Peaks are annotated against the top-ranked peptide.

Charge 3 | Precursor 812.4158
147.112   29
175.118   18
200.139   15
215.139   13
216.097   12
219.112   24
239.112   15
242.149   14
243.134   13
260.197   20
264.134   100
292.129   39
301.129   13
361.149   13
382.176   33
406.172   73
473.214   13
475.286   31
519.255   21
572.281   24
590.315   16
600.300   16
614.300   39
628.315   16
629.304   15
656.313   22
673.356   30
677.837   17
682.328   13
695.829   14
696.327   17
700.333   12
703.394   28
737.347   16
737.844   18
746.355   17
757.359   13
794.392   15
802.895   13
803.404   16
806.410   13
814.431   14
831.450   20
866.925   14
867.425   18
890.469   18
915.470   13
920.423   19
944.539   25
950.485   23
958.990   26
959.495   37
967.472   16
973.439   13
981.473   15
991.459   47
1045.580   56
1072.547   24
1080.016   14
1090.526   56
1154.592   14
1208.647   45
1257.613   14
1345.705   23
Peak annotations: y1+ = 147.112, internal TL = 215.139, internal NT = 216.097, internal HT = 239.112, internal LQ = 242.149, y2+ = 260.197, a2+ = 264.134, b2+ = 292.129, internal HY = 301.129, b3+ = 406.172, internal HTYA = 473.214, y4+ = 475.286, b4+ = 519.255, y5+ = 590.315, b10++ = 614.300, a5+ = 628.315, b5+ = 656.313, y11++ = 673.356, b11++ = 695.829, b11++ iso1 = 696.327, y6+ = 703.394, b12-H2O++ = 737.347, b12-NH3++ = 737.844, b12++ = 746.355, b6+ = 757.359, b13-NH3++ = 794.392, b13++ = 802.895, prec-H2O+++ = 806.410, y7-NH3+ = 814.431, y7+ = 831.450, b14++ = 866.925, b14++ iso1 = 867.425, y15++ = 890.469, b7+ = 920.423, y8+ = 944.539, y16-NH3++ = 950.485, y16++ = 958.990, y16++ iso1 = 959.495, b8-H2O+ = 973.439, b8+ = 991.459, y9+ = 1045.580, y18++ = 1072.547, b18-NH3++ = 1080.016, b9+ = 1090.526, y10+ = 1208.647, y11+ = 1345.705
Hits:
  (cam)-AYNIHTYAVHYTLQLDNTIK [0.70]

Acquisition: Taxonomy: Arabidopsis thaliana. Proteolysis was carried out with trypsin.